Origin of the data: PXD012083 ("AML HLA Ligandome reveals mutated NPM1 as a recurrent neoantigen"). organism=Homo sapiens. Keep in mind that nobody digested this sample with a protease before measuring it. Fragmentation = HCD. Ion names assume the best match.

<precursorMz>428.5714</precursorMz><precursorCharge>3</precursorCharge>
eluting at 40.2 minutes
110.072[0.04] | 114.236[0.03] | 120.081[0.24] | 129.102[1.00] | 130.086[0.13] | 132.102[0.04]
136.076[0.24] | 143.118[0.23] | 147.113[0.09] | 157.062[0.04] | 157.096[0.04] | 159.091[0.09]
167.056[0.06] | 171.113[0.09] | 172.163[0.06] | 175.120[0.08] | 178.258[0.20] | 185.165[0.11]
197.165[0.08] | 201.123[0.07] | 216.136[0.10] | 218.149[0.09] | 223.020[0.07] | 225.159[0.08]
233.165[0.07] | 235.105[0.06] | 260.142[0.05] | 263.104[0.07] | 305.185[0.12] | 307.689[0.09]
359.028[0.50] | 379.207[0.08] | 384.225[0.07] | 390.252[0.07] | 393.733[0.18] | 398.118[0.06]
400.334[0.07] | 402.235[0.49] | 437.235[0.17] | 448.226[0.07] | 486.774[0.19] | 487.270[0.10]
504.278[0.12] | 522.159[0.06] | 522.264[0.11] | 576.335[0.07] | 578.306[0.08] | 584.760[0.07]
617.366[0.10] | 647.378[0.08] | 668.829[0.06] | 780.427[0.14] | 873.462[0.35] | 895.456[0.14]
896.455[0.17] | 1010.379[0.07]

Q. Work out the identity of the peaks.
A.
120.081	immonium F
129.102	y1-H2O
130.086	y1-NH3
136.076	immonium Y
147.113	y1
201.123	y2-NH3
218.149	y2
225.159	b2-NH3
305.185	y3
384.225	y4-H2O
402.235	y4
448.226	y8²⁺
504.278	b4
578.306	y10²⁺
617.366	y6
780.427	y7
895.456	y8

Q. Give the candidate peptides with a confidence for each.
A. KLFDYSKPSAK (secure)